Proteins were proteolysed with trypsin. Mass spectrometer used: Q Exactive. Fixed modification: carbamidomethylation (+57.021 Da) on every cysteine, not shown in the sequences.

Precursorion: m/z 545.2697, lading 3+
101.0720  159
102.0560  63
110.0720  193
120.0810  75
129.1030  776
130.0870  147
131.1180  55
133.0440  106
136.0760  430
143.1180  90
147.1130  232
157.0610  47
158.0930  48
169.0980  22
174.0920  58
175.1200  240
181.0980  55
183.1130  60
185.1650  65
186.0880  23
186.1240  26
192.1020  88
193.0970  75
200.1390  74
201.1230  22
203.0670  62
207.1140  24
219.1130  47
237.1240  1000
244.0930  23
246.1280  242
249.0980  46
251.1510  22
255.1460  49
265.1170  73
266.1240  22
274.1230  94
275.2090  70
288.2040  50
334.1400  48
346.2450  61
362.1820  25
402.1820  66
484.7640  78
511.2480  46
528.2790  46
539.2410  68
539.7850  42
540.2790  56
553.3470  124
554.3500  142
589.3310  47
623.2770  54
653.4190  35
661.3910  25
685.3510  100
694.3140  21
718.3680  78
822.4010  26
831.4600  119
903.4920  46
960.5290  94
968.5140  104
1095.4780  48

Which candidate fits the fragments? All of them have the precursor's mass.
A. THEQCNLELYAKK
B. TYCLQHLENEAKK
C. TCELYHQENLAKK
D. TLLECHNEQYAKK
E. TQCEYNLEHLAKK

B: TYCLQHLENEAKK. Matched b and y ions per candidate: 3 for A, 11 for B, 3 for C, 3 for D and 3 for E.

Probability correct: 99%
What each peak is: 237.1240 a2; 129.1030 y1-18; 136.0760 Imm-Y; 246.1280 CL-28 internal; 147.1130 y1; 110.0720 Imm-H; 101.0720 Imm-Q; 130.0870 y1-17; 831.4600 y7; 133.0440 Imm-C(cam); 968.5140 y8; 685.3510 y11^2; 274.1230 CL internal; 484.7640 y8^2; 718.3680 y6; 200.1390 AK internal; 265.1170 b2; 275.2090 y2; 539.2410 CLQH internal; 402.1820 b6^2; 102.0560 Imm-E; 346.2450 y3; 540.2790 y9-17^2; 589.3310 y5; 539.7850 y9-18^2; 244.0930 EN internal; 266.1240 QH internal; 251.1510 HL internal